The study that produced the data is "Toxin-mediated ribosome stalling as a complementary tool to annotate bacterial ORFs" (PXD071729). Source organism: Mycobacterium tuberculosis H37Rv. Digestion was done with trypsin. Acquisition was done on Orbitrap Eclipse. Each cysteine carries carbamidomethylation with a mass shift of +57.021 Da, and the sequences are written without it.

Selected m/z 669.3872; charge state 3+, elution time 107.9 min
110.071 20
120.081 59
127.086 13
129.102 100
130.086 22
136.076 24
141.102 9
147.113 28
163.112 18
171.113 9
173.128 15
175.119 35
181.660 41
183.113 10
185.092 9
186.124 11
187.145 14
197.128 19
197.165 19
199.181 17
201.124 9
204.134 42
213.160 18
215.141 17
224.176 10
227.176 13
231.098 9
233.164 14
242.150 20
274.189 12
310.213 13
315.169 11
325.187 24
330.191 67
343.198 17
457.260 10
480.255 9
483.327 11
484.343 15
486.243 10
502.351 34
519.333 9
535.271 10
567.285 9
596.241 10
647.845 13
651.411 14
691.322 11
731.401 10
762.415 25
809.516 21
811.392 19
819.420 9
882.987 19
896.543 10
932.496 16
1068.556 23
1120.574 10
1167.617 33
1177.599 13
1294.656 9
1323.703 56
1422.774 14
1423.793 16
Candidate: KLGALTVGVVTRPFSFEGK
Certainty: high
Close rivals: none close
Formula: C93H152N24O25; Calculated monoisotopic mass: 2005.1360 Da; Bond coverage: 10 of 18; Protein match: Cell division protein FtsZ (ftsZ, P9WN95); Protein positions: 120-138; Taxon: Mycobacterium tuberculosis; Order not fixed by the main ion series: K1-L2, G3-L5, G8-V9, T11-R12, P13-F14, S15-E17
Ions assigned: 120.081 is immonium F | 129.102 is y1-H2O+ | 130.086 is y1-NH3+ | 141.102 is b3-H2O++ | 147.113 is y1+ | 186.124 is y2-H2O+ | 204.134 is y2+ | 224.176 is b2-H2O+ | 233.164 is b5-H2O++ | 242.150 is internal LGA | 315.169 is y3-H2O+ | 343.198 is internal GALT | 483.327 is b5+ | 567.285 is y5+ | 762.415 is y14++ | 811.392 is y7+ | 882.987 is y17++ | 1068.556 is y9+ | 1167.617 is y10+ | 1323.703 is y12+ | 1422.774 is y13+